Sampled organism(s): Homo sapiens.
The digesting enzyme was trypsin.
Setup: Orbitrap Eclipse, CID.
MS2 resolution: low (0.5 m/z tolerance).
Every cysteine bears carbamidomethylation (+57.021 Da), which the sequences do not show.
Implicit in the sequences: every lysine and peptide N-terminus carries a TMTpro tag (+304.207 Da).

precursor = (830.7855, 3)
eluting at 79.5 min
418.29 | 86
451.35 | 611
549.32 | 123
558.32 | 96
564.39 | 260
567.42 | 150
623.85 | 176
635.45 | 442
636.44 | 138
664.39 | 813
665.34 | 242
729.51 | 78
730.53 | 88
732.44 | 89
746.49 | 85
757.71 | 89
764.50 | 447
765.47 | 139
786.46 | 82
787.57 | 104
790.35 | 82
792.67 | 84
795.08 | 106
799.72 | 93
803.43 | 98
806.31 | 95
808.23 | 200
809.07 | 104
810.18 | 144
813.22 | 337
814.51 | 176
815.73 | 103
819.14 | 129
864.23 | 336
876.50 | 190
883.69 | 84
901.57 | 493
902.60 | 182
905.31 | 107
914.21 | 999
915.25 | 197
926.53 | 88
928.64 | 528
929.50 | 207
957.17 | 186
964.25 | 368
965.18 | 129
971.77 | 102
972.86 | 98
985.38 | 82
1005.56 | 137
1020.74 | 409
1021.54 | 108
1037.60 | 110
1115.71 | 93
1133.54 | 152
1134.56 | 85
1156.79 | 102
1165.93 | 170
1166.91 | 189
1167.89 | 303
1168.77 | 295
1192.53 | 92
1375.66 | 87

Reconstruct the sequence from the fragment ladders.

The neutral mass calculated from the precursor m/z 830.7855 and charge 3+ is 2489.335 Da.

y ladder, starting at 19.018 for water plus a proton, read from the C-terminus:
y1 451.35: +432.33 = K(+304.21)
y2 564.39: +113.04 = L/I
y3 635.45: +71.06 = A
y4 764.50: +129.05 = E
y5 901.57: +137.07 = H
y7 1115.71: +214.14 = a mass that would fit D + V, or L/I + T
Remainder from the last y ion to MH+: 1374.63 = an unassigned stretch

The b ladder begins at 1.007 (a proton) and is read from the N-terminus:
b1 418.29: +417.28 = L/I with the terminal +304.21
b2 549.32: +131.03 = M
b3 664.39: +115.07 = D
b5 876.50: +212.11 = a mass that would fit D + P, or L/I + V
b6 1005.56: +129.06 = E
b7 1133.54: +127.98 = Q
b9 1375.66: +242.12 = a mass that would fit E + L/I, or N + Q

These steps get as far as LMD<212.11>EQ<242.12><214.14>HEALK, leaving the gaps open. Any L could be I.

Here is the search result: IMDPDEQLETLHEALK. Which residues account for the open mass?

The gap of 212.11 is PD, calculated 212.080.
The gap of 242.12 is LE, calculated 242.127.
The gap of 214.14 is TL, calculated 214.132.
The peptide's calculated mass is 2489.333 Da.

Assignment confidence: 99%
Peak identities: 418.29 = b1 | 451.35 = y1 | 549.32 = b2 | 564.39 = y2 | 623.85 = b8^2 | 635.45 = y3 | 664.39 = b3 | 665.34 = b3 13C | 746.49 = y4-18 | 764.50 = y4 | 765.47 = y4 13C | 786.46 = b11-18^2 | 808.23 = y11^2 | 864.23 = b12^2 | 876.50 = b5 | 901.57 = y5 | 902.60 = y5 13C | 914.21 = y13^2 | 928.64 = b13^2 | 964.25 = b14^2 | 971.77 = y14^2 | 1005.56 = b6 | 1020.74 = b15^2 | 1115.71 = y7 | 1133.54 = b7 | 1134.56 = b7 13C | 1375.66 = b9